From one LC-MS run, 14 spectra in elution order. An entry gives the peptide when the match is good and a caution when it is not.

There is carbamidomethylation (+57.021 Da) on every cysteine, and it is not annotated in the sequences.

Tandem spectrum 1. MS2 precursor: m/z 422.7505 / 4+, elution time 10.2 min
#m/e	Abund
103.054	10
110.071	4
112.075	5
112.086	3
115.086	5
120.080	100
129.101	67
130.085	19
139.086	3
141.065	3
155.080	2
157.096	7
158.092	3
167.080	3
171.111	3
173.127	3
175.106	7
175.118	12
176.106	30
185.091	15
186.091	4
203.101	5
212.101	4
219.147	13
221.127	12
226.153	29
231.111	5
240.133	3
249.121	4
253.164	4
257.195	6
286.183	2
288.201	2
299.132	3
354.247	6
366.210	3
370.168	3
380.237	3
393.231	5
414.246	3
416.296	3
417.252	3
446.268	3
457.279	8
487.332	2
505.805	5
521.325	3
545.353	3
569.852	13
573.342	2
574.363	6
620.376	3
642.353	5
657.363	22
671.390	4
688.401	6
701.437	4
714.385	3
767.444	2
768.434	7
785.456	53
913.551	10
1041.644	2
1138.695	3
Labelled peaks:
120.080 → Imm-F
129.101 → y1-H2O
785.456 → y7
226.153 → int PK
130.085 → y1-NH3
185.091 → int TT-H2O
219.147 → a2
569.852 → y10^2+
221.127 → int FT-CO
913.551 → y8
457.279 → y8^2+
175.106 → int TT-CO
768.434 → y7-NH3
257.195 → int KK
688.401 → y6
574.363 → y5
354.247 → int PKK
231.111 → int FT-H2O
203.101 → int TT
393.231 → y7^2+
212.101 → int PN
249.121 → int FT
112.086 → Imm-R-NH3
620.376 → y11^2+
521.325 → y9^2+
380.237 → y10^3+
370.168 → int PNSA
1138.695 → y10
416.296 → y3
299.132 → int PNS
767.444 → y7-H2O
487.332 → y4
1041.644 → y9
286.183 → y2-NH3
Putative IDs:
- VFTTTPKKPNSALRK [very strong, 99%]
PTMs: none | Formula: C76H130N22O21 | Backbone bonds with an ion: 9 of 14

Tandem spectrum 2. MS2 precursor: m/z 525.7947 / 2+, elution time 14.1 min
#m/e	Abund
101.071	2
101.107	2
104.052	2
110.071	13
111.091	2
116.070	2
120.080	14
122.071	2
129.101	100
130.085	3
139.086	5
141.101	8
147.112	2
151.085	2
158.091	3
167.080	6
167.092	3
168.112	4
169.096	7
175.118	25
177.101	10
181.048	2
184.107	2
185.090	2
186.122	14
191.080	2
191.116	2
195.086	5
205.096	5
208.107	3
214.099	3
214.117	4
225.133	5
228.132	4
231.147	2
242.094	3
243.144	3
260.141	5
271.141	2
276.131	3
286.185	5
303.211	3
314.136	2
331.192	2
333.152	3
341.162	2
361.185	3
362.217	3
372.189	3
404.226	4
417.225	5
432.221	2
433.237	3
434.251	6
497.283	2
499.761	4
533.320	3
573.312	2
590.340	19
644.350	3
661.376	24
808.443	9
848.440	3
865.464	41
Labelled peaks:
865.464 → y8
175.118 → y1
661.376 → y6
590.340 → y5
186.122 → b2
120.080 → Imm-F
177.101 → int GF-CO
808.443 → y7
169.096 → b2-NH3
434.251 → y3
225.133 → b3-H2O
286.185 → y2-NH3
417.225 → y3-NH3
205.096 → int GF
260.141 → int MK
404.226 → int KGFA
228.132 → int AGV
168.112 → b2-H2O
848.440 → y8-NH3
243.144 → b3
276.131 → int GFA
158.091 → y1-NH3
303.211 → y2
433.237 → y8^2+
333.152 → int GFAG
533.320 → y4
644.350 → y6-NH3
104.052 → Imm-M
497.283 → y9^2+
573.312 → y5-NH3
331.192 → y6^2+
101.107 → Imm-K
Putative IDs:
- GKGFAGVMKR [very strong, 99%]
PTMs: none | Formula: C46H79N15O11S | Backbone bonds with an ion: 9 of 9

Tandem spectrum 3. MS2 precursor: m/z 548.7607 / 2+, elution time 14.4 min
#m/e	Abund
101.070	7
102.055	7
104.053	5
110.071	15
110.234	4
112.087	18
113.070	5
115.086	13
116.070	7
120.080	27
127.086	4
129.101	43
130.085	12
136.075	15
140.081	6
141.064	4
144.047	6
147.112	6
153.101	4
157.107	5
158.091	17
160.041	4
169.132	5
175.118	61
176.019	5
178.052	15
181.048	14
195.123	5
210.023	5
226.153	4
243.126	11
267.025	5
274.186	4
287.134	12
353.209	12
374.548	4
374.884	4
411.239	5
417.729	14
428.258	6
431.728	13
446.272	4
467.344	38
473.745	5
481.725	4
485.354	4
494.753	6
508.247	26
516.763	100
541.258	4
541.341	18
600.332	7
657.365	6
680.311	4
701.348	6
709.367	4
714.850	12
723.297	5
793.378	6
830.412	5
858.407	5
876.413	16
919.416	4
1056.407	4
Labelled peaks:
516.763 → precursor-CH4SO^2+
175.118 → y1
112.087 → Imm-R-NH3
158.091 → y1-NH3
287.134 → y2-NH3
102.055 → Imm-E
793.378 → b7
157.107 → y1-H2O
104.053 → Imm-M
680.311 → y6
Putative IDs:
- RM(ox)LTSGMER [moderate, 65%]
- RMLTSGM(ox)ER [very weak, 25%]
These differ only in where the modification sits.

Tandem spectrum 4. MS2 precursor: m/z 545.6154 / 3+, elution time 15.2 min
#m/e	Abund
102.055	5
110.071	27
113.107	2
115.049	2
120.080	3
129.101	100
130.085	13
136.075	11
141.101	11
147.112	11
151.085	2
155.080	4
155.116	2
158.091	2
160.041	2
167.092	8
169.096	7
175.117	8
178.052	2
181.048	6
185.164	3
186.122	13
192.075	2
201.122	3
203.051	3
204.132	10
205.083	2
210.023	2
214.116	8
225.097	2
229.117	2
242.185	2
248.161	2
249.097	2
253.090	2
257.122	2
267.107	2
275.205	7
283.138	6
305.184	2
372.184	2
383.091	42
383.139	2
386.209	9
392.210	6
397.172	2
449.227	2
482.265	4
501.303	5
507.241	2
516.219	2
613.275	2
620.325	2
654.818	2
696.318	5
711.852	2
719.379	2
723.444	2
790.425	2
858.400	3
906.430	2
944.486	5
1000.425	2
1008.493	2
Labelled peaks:
129.101 → y1-H2O
186.122 → a3
130.085 → y1-NH3
147.112 → y1
214.116 → b3
275.205 → y2
102.055 → Imm-E
654.818 → y12^2+
1008.493 → y9
790.425 → y7
115.049 → b2
Putative IDs:
- GGVLDGKAM(ox)SADEIKK [strong, 90%]
PTMs: oxidation on M9 | Formula: C68H119N19O25S | Backbone bonds with an ion: 7 of 15

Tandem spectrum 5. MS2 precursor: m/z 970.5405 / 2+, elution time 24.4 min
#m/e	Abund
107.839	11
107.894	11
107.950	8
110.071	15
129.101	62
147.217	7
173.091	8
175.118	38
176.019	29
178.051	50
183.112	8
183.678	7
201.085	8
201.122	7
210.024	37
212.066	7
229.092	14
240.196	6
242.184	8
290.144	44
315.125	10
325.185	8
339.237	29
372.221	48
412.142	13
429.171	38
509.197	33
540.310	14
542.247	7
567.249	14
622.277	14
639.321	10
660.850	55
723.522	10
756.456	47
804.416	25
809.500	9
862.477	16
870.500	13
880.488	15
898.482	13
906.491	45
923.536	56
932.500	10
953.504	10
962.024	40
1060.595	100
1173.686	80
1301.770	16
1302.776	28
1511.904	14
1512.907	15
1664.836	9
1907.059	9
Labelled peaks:
1060.595 → y10
1173.686 → y11
129.101 → y1-H2O
923.536 → y9
372.221 → y4
756.456 → y14^2+
962.024 → precursor-NH3^2+
429.171 → b4
509.197 → b5-NH3
339.237 → int PLK
1301.770 → y12
862.477 → b8-H2O
110.071 → Imm-H
880.488 → b8
1512.907 → y14 M+1
229.092 → int NN
1511.904 → y14
540.310 → y6
622.277 → b6-NH3
412.142 → b4-NH3
870.500 → y16^2+
315.125 → b3
809.500 → y8
201.085 → b2
325.185 → int NPL
242.184 → int LK
173.091 → a2
201.122 → y2-NH3
Putative IDs:
- AENNPLKIHNLRPAPGAK [very strong, 99%]
PTMs: none | Formula: C85H142N28O24 | Backbone bonds with an ion: 10 of 17

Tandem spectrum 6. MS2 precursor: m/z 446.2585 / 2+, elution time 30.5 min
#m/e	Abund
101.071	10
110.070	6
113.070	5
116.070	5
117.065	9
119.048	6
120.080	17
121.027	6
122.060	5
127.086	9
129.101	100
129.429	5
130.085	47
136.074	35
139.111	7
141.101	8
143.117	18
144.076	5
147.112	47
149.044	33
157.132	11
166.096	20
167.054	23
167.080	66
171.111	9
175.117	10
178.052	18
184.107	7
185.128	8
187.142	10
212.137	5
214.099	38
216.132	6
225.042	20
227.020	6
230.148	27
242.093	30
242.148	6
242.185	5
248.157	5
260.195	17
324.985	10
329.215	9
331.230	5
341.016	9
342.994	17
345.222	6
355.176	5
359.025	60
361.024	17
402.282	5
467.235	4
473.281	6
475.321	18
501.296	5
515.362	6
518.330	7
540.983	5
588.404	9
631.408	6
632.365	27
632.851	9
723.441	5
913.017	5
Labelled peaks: no ion series assigned
Putative IDs: no confident match

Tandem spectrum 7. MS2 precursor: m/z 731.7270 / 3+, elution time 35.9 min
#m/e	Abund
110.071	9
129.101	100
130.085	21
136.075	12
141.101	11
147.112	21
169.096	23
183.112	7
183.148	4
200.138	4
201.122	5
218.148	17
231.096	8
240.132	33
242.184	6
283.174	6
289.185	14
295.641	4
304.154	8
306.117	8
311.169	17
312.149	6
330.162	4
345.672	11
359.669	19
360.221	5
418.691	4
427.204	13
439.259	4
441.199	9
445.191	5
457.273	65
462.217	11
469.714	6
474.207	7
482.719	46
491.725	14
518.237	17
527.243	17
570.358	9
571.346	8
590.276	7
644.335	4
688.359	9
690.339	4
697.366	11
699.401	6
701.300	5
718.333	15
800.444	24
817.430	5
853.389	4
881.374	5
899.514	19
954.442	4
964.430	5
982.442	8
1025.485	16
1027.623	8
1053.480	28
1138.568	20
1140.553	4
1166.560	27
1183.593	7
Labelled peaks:
129.101 → y1-H2O
457.273 → y5
482.719 → b8-H2O^2+
240.132 → int PAA
1053.480 → b9
1166.560 → b10
800.444 → y8
169.096 → int PA
130.085 → y1-NH3
147.112 → y1
1138.568 → a10
359.669 → b6^2+
899.514 → y9
518.237 → b9-H2O^2+
527.243 → b9^2+
218.148 → y2
311.169 → int PAAA
1025.485 → a9
718.333 → b6
289.185 → y3
491.725 → b8^2+
136.075 → Imm-Y
462.217 → b4
141.101 → int PA-CO
697.366 → b12^2+
110.071 → Imm-H
688.359 → b12-H2O^2+
570.358 → y6
441.199 → b7^2+
231.096 → int TE
982.442 → b8
306.117 → b3
590.276 → b5
242.184 → int IK
699.401 → y7
445.191 → b4-NH3
701.300 → b6-NH3
360.221 → y4
201.122 → y2-NH3
964.430 → b8-H2O
954.442 → a8
295.641 → b5^2+
200.138 → y2-H2O
690.339 → a6
330.162 → int VTE
Putative IDs:
- (pyro)-QGHRQQYTAIKVTEIPAAAK [very strong, 99%]
PTMs: cyclisation to pyroglutamate on the N-terminus | Formula: C97H157N29O29 | Backbone bonds with an ion: 17 of 19

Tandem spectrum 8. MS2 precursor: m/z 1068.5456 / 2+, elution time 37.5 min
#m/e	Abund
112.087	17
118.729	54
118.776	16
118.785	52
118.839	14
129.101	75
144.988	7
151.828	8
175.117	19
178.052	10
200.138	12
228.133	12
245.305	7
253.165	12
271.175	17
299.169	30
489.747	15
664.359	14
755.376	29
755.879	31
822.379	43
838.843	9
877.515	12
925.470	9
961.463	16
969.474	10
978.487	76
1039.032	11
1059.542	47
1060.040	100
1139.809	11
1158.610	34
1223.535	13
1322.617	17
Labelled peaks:
1060.040 → precursor-NH3^2+
978.487 → y9
1059.542 → precursor-H2O^2+
822.379 → y8
1158.610 → b12
755.879 → y14^2+ M+1
299.169 → int AAGV
755.376 → y14^2+
175.117 → y1
1322.617 → y12-NH3
112.087 → Imm-R-NH3
271.175 → b3
961.463 → y9-NH3
200.138 → b2
228.133 → int AGV
253.165 → b3-H2O
Putative IDs:
- AKAAGVEAVVFDRGGNQYAGR [strong, 90%]
PTMs: none | Formula: C92H146N30O29 | Backbone bonds with an ion: 6 of 20

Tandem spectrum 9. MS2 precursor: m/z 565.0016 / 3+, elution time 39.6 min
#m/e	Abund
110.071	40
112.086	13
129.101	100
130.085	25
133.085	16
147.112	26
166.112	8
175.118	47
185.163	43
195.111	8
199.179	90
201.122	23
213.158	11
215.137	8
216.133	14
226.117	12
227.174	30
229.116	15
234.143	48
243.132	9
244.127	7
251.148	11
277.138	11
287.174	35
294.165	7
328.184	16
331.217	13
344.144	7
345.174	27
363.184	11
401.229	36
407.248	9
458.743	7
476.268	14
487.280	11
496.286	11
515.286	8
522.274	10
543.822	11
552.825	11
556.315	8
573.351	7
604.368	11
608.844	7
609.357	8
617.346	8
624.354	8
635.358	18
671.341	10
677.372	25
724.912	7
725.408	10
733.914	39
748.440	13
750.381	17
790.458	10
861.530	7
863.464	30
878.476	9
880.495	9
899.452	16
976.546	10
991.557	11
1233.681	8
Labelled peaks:
129.101 → y1-H2O
199.179 → a2
234.143 → y2
110.071 → Imm-H
733.914 → y12^2+
227.174 → b2
345.174 → y3-H2O
147.112 → y1
130.085 → y1-NH3
677.372 → y11^2+
216.133 → y2-H2O
476.268 → y4
112.086 → Imm-R-NH3
363.184 → y3
604.368 → y5
725.408 → y12-NH3^2+
522.274 → int HRVE
790.458 → y13^2+
407.248 → int LHR
608.844 → y10^2+
724.912 → y12-H2O^2+
861.530 → b7
Putative IDs:
- LLLHRVEIDKLESK [very strong, 99%]
PTMs: none | Formula: C76H133N21O22 | Backbone bonds with an ion: 10 of 13

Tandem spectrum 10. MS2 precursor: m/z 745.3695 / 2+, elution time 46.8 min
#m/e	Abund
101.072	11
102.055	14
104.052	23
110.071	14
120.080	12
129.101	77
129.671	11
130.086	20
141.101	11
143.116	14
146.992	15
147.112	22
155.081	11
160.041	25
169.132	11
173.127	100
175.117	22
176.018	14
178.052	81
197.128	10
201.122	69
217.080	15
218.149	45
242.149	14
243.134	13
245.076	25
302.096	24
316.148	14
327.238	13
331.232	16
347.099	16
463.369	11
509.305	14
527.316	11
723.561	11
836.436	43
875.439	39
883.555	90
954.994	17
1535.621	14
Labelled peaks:
173.127 → a2
129.101 → y1-H2O
201.122 → b2
218.149 → y2
875.439 → y9
302.096 → int DEG
147.112 → y1
130.086 → y1-NH3
331.232 → y3
102.055 → Imm-E
316.148 → b3
Putative IDs:
- SLDEGLGDAETAIAK [strong, 90%]
PTMs: none | Formula: C62H104N16O26 | Backbone bonds with an ion: 6 of 14

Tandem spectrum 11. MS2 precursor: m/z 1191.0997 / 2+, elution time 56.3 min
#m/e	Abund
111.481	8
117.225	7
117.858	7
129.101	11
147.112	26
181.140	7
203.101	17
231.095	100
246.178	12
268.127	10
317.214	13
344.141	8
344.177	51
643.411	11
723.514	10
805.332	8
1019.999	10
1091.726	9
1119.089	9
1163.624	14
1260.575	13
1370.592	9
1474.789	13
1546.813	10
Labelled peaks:
231.095 → b2
344.177 → b3
147.112 → y1
203.101 → a2
1163.624 → y11
317.214 → y3
1474.789 → y14-H2O
246.178 → y2
129.101 → y1-H2O
643.411 → y6
Putative IDs:
- TEIIDSTESELGGYKDVQVAVK [strong, 90%]
PTMs: none | Formula: C103H169N25O39 | Backbone bonds with an ion: 7 of 21

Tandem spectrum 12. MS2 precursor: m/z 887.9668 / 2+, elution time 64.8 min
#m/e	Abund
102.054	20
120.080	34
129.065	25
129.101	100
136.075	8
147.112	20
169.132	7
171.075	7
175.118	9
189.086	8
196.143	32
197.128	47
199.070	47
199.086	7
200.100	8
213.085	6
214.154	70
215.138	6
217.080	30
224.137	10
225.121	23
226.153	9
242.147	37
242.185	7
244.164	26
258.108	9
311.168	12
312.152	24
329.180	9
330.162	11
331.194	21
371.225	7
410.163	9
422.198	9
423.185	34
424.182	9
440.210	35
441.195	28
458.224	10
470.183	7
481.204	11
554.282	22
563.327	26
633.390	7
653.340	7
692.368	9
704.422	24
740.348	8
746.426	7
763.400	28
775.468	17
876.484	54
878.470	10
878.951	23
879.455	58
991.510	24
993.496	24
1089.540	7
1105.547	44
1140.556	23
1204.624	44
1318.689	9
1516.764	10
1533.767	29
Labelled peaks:
129.101 → y1-H2O
214.154 → a2
879.455 → precursor-NH3^2+
876.484 → y7
199.070 → int SE-H2O
1105.547 → y9
1204.624 → y10
242.147 → b2
440.210 → b4-H2O
217.080 → int SE
1533.767 → y13
441.195 → b4-NH3
763.400 → y6
563.327 → y4
244.164 → y2
312.152 → b3-NH3
991.510 → y8
225.121 → b2-NH3
878.951 → precursor-H2O^2+
554.282 → b5-NH3
102.054 → Imm-E
147.112 → y1
311.168 → b3-H2O
330.162 → int LSE
224.137 → b2-H2O
1516.764 → y13-NH3
458.224 → b4
226.153 → y2-H2O
692.368 → y5
329.180 → b3
136.075 → Imm-Y
189.086 → int SE-CO
653.340 → b6-NH3
Putative IDs:
- QLSEIVNDLAERYPK [very strong, 99%]
PTMs: none | Formula: C78H127N21O26 | Backbone bonds with an ion: 12 of 14

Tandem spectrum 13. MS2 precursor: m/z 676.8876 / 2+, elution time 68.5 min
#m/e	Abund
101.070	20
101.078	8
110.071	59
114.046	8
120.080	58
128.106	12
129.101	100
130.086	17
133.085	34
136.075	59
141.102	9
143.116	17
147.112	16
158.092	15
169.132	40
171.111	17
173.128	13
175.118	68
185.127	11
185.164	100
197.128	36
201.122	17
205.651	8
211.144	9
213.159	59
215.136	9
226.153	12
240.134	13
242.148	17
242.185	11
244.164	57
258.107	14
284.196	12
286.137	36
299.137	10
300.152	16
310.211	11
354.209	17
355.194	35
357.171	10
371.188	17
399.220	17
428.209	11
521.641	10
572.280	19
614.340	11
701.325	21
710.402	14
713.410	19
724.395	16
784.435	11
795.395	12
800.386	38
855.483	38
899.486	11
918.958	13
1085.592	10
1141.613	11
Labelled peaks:
129.101 → y1-H2O
185.164 → a2
213.159 → b2
244.164 → y2
855.483 → y8
286.137 → int ADV
355.194 → y3-NH3
101.070 → Imm-Q
713.410 → y6
399.220 → b4
242.148 → int VAA
354.209 → y3-H2O
371.188 → int LEQ
130.086 → y1-NH3
300.152 → int LAD
147.112 → y1
226.153 → y2-H2O
284.196 → b3
614.340 → y5
784.435 → y7
357.171 → int ADVA
Putative IDs:
- VLADVAAVLEQPK [very strong, 99%]
PTMs: none | Formula: C61H105N15O19 | Backbone bonds with an ion: 9 of 12

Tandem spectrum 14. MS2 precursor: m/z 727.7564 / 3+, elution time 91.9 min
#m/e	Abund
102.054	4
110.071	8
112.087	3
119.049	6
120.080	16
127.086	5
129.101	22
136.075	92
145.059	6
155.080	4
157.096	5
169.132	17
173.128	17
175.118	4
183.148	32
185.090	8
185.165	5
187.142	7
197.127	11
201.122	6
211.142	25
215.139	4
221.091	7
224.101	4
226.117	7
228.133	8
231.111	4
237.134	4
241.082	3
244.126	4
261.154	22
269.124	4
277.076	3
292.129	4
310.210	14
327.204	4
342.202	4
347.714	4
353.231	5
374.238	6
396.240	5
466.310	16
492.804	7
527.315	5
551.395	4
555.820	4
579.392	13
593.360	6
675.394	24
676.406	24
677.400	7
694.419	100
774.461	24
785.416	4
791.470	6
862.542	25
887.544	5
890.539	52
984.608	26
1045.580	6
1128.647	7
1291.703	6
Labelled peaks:
694.419 → b6
136.075 → Imm-Y
890.539 → b8
183.148 → int PL-CO
984.608 → y9
862.542 → a8
211.142 → int PL
675.394 → y6
774.461 → y7
676.406 → b6-H2O
261.154 → y2
129.101 → y1-H2O
169.132 → int PV-CO
173.128 → int VT-CO
466.310 → b4
310.210 → int PVI
579.392 → b5
197.127 → int PV
228.133 → int IN
185.090 → int SP
492.804 → y9^2+
221.091 → int YG
677.400 → b6-NH3
1128.647 → y11
201.122 → int VT
791.470 → b7
145.059 → int GS
1291.703 → y12
374.238 → y3
887.544 → y8
396.240 → b7^2+
157.096 → int SP-CO
527.315 → b9^2+
353.231 → b3
342.202 → int IID
555.820 → b10^2+
244.126 → y2-NH3
237.134 → b2-NH3
347.714 → b6^2+
551.395 → a5
112.087 → Imm-R-NH3
Putative IDs:
- RPVIIDPVYGSPLVTSLINK [very strong, 99%]
PTMs: none | Formula: C101H169N25O28 | Backbone bonds with an ion: 14 of 19

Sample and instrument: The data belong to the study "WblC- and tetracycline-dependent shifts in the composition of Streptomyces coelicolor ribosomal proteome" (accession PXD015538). The sample was prepared from Streptomyces coelicolor A3(2). Sample details: strain: A3(2); material: 70S ribosome fraction; genotype: wild type; treatment: untreated. enzyme=trypsin. Fragment spectra were generated by HCD and measured on Q Exactive.